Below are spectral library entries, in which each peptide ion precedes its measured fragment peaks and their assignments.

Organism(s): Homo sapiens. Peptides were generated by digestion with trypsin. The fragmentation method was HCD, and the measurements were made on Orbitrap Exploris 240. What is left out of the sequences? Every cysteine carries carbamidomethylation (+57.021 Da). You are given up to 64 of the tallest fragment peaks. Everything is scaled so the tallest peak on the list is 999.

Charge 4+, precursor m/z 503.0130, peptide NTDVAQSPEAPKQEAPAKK
101.071 90 "immonium Q"
102.055 47 "immonium E"
129.066 44
129.102 937 "y1-H2O"
130.086 106 "y1-NH3"
136.061 41
143.082 47
147.113 127 "y1"
149.045 50
167.055 289
171.076 68
171.149 89
175.119 37
187.108 108
188.102 82 "a2"
198.088 48 "b2-H2O"
199.071 42 "b2-NH3"
199.107 42
199.145 34
200.103 36
200.139 150
215.103 46
216.098 181 "b2"
226.155 77
227.101 115
239.094 114
258.145 51
274.187 63
275.208 43 "y2"
276.156 48
281.051 51
297.192 69 "internal APK"
298.140 76 "internal PEA"
299.061 999
313.113 39 "b3-H2O"
331.123 93 "b3"
331.180 35
344.975 124
359.026 110
415.036 263
416.034 62
430.191 58 "b4"
431.909 77 "y12+++"
443.296 150 "y4"
467.753 74
476.268 36
498.795 104 "y9++"
501.231 71 "b5"
514.334 55 "y5"
533.264 35
534.317 81 "y10++"
547.307 74
554.289 46 "internal PKQEA"
589.829 48 "y11-H2O++"
647.364 203 "y12++"
658.339 44
675.362 100
690.878 92 "y13++"
746.387 34 "y14-NH3++"
747.384 36
806.404 521
851.434 35
996.590 84 "y9"
997.575 64
Chance of being right: 0.99

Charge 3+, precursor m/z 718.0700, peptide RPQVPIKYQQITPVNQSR
101.071 96 "immonium Q"
102.055 140
129.066 206
129.102 365
130.087 103
131.082 97
136.076 497 "immonium Y"
147.076 463
147.113 187
157.060 147
159.077 108
175.071 478
175.119 168 "y1"
181.097 69
213.086 146
214.081 228
228.098 81
244.166 88
260.197 124
292.129 104
312.155 106
315.129 86
359.264 162
453.297 145
465.781 94
481.294 352
481.755 200
482.791 147 "b8-H2O++"
483.292 157 "b8-H2O++ 13C"
491.795 120 "b8++"
504.254 94 "y4"
525.271 115
532.327 132
555.825 126 "b9++"
560.287 81
564.335 78
568.789 137
571.345 530
611.345 79 "b10-NH3++"
619.857 83 "b10++"
662.396 139
663.424 200 "internal PQVPIK"
691.425 546 "b6"
700.372 999 "y6"
708.456 169
709.366 105
712.397 214 "precursor-NH3+++"
727.423 79
734.409 160
735.411 316
757.391 182
801.420 716 "y7"
819.518 286 "b7"
821.435 254
822.443 455
914.504 498 "y8"
922.488 86
923.468 168
924.486 117
962.496 93
979.504 173
980.512 411
982.561 142
1042.565 314 "y9"
Chance of being right: 0.99

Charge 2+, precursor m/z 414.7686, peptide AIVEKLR
102.055 16 "immonium E"
104.053 16
110.071 31
112.087 18 "immonium R-NH3"
120.081 20
129.102 175
130.086 17
136.022 40
136.076 32
147.113 31
149.023 14
155.082 18
157.133 902 "a2"
158.092 14 "y1-NH3"
175.119 185 "y1"
183.113 10
185.128 333 "b2"
185.164 70 "internal IV-CO"
201.123 65 "internal VE-CO"
213.159 22 "internal IV"
229.118 47 "internal VE"
239.176 11
240.134 30 "internal EK-H2O"
247.107 12
258.144 11 "internal EK"
264.168 13 "y4-H2O++"
284.197 28 "b3"
288.203 67 "y2"
304.697 15
322.707 216 "y5++"
344.976 13
355.072 14
379.250 71 "y6++"
399.272 19 "y3-NH3"
406.190 19
470.297 21 "internal IVEK"
509.248 11
527.328 39 "y4-H2O"
528.317 41 "y4-NH3"
538.263 14
545.341 479 "y4"
626.404 11 "y5-H2O"
627.383 65 "y5-NH3"
644.408 999 "y5"
757.494 22 "y6"
Chance of being right: 0.90